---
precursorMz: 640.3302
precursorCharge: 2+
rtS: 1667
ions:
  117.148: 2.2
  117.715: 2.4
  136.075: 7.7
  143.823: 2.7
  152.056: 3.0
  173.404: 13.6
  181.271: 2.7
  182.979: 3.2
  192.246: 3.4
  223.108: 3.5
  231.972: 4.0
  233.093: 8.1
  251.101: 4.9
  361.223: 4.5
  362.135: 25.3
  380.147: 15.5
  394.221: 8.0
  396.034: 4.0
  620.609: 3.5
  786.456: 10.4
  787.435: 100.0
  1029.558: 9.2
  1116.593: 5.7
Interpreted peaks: [(361.223, "y3"), (787.435, "y7"), (394.221, "y7^2"), (1029.558, "y9"), (1116.593, "y10"), (251.101, "b2"), (380.147, "b3"), (233.093, "b2-H2O"), (362.135, "b3-H2O"), (223.108, "a2"), (136.075, "immonium Y")]
Proposed sequence: YSEIPTVQ(deam)SVR
Confidence in the match: good, 95%
Mass error: +0.2 ppm
Matched intensity: 78%
Backbone bonds with an ion: 5 of 10
Protein: Putative ABC transporter-binding protein (FEAC_27220, A0A0D8FQH5)
Position in protein: 364-374
Taxon: Ferrimicrobium acidiphilum
Neutral mass: 1278.646 Da

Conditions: This sample is of Ferrimicrobium acidiphilum DSM 19497 origin. Proteolysis was carried out with trypsin. Acquisition: HCD on Orbitrap Fusion.